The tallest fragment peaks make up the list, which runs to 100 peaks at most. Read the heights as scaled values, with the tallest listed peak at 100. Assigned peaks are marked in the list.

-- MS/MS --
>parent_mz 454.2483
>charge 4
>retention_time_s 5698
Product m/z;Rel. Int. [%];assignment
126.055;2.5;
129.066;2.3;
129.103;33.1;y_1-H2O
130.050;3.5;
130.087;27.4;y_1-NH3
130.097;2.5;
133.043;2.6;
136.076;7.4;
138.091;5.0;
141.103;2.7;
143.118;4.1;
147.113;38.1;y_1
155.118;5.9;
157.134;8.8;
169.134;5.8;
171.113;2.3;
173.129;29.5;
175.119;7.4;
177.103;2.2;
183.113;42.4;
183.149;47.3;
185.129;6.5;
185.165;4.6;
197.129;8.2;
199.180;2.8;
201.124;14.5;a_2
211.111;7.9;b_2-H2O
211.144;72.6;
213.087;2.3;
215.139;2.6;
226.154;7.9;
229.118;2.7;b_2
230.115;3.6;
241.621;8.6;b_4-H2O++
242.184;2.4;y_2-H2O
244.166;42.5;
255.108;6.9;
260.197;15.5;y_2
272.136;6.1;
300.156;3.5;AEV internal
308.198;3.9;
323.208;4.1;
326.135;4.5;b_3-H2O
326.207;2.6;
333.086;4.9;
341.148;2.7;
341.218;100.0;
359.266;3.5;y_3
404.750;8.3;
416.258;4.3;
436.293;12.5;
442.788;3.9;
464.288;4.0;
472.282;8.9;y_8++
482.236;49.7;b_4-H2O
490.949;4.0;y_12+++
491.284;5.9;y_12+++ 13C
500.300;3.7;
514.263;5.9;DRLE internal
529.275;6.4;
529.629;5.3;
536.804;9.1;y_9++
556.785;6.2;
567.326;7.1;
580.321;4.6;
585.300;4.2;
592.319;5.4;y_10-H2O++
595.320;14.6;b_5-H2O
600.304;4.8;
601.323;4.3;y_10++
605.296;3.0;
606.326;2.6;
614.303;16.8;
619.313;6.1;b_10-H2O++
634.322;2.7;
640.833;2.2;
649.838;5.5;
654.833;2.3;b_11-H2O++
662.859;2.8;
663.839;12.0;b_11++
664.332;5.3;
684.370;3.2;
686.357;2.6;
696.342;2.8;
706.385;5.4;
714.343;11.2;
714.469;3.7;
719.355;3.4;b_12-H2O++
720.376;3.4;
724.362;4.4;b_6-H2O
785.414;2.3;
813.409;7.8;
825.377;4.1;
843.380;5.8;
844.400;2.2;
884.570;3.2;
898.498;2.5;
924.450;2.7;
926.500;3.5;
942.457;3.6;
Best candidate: EVDRLEELRDAEVLK 99%
Calculated mass: 1812.9581 Da | Share of listed intensity explained: 31% | Backbone bonds with an ion: 9 of 14 | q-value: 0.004 | Residues the ladder does not order: E1-V2, R4-L5, L8-A11

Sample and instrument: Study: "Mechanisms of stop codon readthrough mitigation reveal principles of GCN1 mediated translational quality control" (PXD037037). Organisms in this study: Caenorhabditis elegans and Homo sapiens. Protein digestion was performed with trypsin. Instrument = Q Exactive HF; fragmentation = HCD.